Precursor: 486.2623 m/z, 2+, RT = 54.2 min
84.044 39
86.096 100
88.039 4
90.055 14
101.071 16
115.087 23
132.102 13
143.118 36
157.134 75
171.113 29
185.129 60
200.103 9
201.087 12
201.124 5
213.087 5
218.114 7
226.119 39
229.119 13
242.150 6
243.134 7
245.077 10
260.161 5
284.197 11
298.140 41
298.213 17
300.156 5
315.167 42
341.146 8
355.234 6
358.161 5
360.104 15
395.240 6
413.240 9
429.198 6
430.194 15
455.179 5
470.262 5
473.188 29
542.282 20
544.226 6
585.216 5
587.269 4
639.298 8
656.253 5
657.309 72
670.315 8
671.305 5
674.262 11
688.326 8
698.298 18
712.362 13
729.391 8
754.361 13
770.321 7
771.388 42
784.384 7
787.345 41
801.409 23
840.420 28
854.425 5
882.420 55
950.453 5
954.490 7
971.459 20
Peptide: AVLADNQQL
Conf.: very high, 99%
Other possibilities: none
Mods: none
Formula: C41H70N12O15
Monoisotopic mass: 970.5084 Da
Intensity explained: 31%
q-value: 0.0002
Protein match: Cyclic AMP-dependent transcription factor ATF-6 beta (ATF6B, Q99941)
Location: 359-367
Protein's organism: Homo sapiens
Order not shown by the fragments: A1-V2, N6-Q7
Marked peaks:
84.044 39 Imm-Q-NH3
86.096 100 Imm-L/I
88.039 4 Imm-D
90.055 14 ?
101.071 16 Imm-Q
115.087 23 ?
132.102 13 y(1)
143.118 36 a(2)
157.134 75 ?
171.113 29 b(2)
185.129 60 ?
200.103 9 ?
201.087 12 ?
201.124 5 ?
213.087 5 ?
218.114 7 ?
226.119 39 ?
229.119 13 ?
242.150 6 y(2)-H2O
243.134 7 y(2)-NH3
245.077 10 ?
260.161 5 y(2)
284.197 11 b(3)
298.140 41 ?
298.213 17 ?
300.156 5 int(LAD)
315.167 42 ?
341.146 8 ?
355.234 6 b(4)
358.161 5 ?
360.104 15 ?
395.240 6 ?
413.240 9 ?
429.198 6 ?
430.194 15 ?
455.179 5 ?
470.262 5 b(5)
473.188 29 ?
542.282 20 ?
544.226 6 ?
585.216 5 ?
587.269 4 ?
639.298 8 ?
656.253 5 ?
657.309 72 ?
670.315 8 y(6)-H2O
671.305 5 y(6)-NH3
674.262 11 ?
688.326 8 y(6)
698.298 18 ?
712.362 13 b(7)
729.391 8 ?
754.361 13 ?
770.321 7 ?
771.388 42 ?
784.384 7 y(7)-NH3
787.345 41 ?
801.409 23 y(7)
840.420 28 b(8)
854.425 5 ?
882.420 55 ?
950.453 5 ?
954.490 7 ?
971.459 20 ?
Probable co-eluting peptide: ALIDEDPQA [z=2] - 90.06 y(1), 185.13 b(2), 218.11 y(2), 298.21 b(3), 315.17 y(3), 413.24 b(4), 430.19 y(4), 542.28 b(5), 657.31 b(6), 674.26 y(6), 754.36 b(7), 787.35 y(7), 882.42 b(8)

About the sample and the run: The sample material stems from Homo sapiens. Conditions of this sample: run type: fraction series; strain: SK-N-MC expressing HLA-A*02:01; material: cells; health: Ewing sarcoma; treatment: untreated; extract: HLA class I peptides (bb7.2 immunoprecipitation); fraction: 4. No digest: the peptides were measured without adding a protease. Acquired on Orbitrap Fusion.